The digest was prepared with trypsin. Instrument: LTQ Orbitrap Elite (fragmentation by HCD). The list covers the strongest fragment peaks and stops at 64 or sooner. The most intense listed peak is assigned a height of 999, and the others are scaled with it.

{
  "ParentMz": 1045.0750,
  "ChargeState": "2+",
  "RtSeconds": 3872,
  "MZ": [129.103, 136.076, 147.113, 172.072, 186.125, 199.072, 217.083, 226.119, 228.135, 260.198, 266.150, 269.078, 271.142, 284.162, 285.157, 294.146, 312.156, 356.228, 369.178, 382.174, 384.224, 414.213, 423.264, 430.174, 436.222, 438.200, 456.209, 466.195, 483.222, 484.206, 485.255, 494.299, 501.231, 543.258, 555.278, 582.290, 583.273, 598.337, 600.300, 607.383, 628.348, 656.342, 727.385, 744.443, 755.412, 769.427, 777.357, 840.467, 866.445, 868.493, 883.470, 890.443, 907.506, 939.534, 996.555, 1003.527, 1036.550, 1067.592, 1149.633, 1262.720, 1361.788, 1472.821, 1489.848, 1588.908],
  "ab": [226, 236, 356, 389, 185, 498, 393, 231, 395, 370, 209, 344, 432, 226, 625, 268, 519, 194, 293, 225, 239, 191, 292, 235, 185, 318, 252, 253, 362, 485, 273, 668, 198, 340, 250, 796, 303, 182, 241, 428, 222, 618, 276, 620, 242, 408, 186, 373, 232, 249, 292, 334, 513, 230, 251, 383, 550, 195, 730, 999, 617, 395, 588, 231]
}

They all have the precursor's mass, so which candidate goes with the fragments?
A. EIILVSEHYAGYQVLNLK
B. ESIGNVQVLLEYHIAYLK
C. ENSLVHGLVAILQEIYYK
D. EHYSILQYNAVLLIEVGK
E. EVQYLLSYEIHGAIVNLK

Choice B, ESIGNVQVLLEYHIAYLK. The b and y ion matches total 2 for A, 16 for B, 1 for C, 2 for D and 2 for E.

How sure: confident, 99%
What each peak is: 129.103 y1-H2O, 136.076 Imm-Y, 147.113 y1, 172.072 GN internal, 199.072 b2-H2O, 217.083 b2, 228.135 VQ internal, 260.198 y2, 271.142 GNV internal, 285.157 IGN internal, 312.156 b3-H2O, 369.178 b4-H2O, 384.224 IGNV internal, 414.213 YHI internal, 423.264 y3, 430.174 EYH internal, 483.222 b5-H2O, 484.206 b5-NH3, 485.255 YHIA internal, 494.299 y4, 501.231 b5, 543.258 LEYH internal, 582.290 b6-H2O, 583.273 b6-NH3, 600.300 b6, 607.383 y5, 744.443 y6, 907.506 y7, 1036.550 y8, 1149.633 y9, 1262.720 y10, 1361.788 y11, 1472.821 y12-NH3, 1489.848 y12, 1588.908 y13